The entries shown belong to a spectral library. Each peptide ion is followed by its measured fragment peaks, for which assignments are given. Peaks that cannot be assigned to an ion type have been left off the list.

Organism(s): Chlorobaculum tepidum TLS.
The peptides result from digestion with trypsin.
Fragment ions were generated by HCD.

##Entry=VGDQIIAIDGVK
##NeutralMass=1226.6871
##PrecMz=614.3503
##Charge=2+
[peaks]
229.118 / 7 <internal ID>; 244.093 / 34 <internal DQ>; 246.181 / 11 <y2+>; 272.124 / 24 <b3+>; 301.115 / 25 <internal GDQ>
303.203 / 33 <y3+>; 357.178 / 14 <internal DQI>; 383.156 / 7 <b4-NH3+>; 400.183 / 23 <b4+>; 414.199 / 12 <internal GDQI>
418.230 / 26 <y4+>; 469.788 / 7 <y9-H2O++>; 485.273 / 11 <a5+>; 513.268 / 13 <b5+>; 531.315 / 19 <y5+>
602.352 / 60 <y6+>; 715.436 / 100 <y7+>; 828.519 / 47 <y8+>; 939.552 / 12 <y9-NH3+>; 956.578 / 12 <y9+>
1071.606 / 7 <y10+>; 1128.626 / 26 <y11+>
Certainty: confident, 99%

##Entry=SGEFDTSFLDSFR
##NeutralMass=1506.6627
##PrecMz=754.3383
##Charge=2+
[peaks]
187.071 / 17 <internal GE>; 207.113 / 5 <internal SF-CO>; 217.081 / 5 <internal DT>; 235.107 / 8 <internal SF>; 246.108 / 9 <a3+>
249.123 / 7 <internal EF-CO>; 256.093 / 7 <b3-H2O+>; 259.109 / 6 <internal EF-H2O>; 263.102 / 11 <internal FD>; 274.103 / 63 <b3+>
277.119 / 11 <internal EF>; 305.161 / 5 <y2-NH3+>; 322.187 / 10 <y2+>; 334.140 / 4 <internal GEF>; 346.139 / 5 <internal FDT-H2O>
364.152 / 6 <internal FDT>; 376.187 / 5 <internal FLD>; 403.160 / 4 <b4-H2O+>; 409.220 / 56 <y3+>; 524.246 / 29 <y4+>
637.331 / 34 <y5+>; 784.399 / 43 <y6+>; 871.431 / 82 <y7+>; 954.471 / 6 <y8-H2O+>; 972.478 / 98 <y8+>
1069.491 / 19 <y9-H2O+>; 1087.505 / 100 <y9+>; 1216.568 / 10 <y10-H2O+>; 1234.573 / 53 <y10+>
Certainty: confident, 99%

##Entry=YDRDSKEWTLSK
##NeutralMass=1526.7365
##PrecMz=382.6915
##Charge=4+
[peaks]
216.134 / 37 <y2-H2O+>; 234.145 / 100 <y2+>; 347.229 / 24 <y3+>; 387.161 / 27 <internal DRD>; 438.697 / 10 <b7-H2O++>
448.277 / 17 <y4+>; 474.195 / 14 <internal DRDS>; 550.227 / 19 <b4+>; 637.258 / 12 <b5+>; 763.400 / 11 <y6+>
Certainty: confident, 99%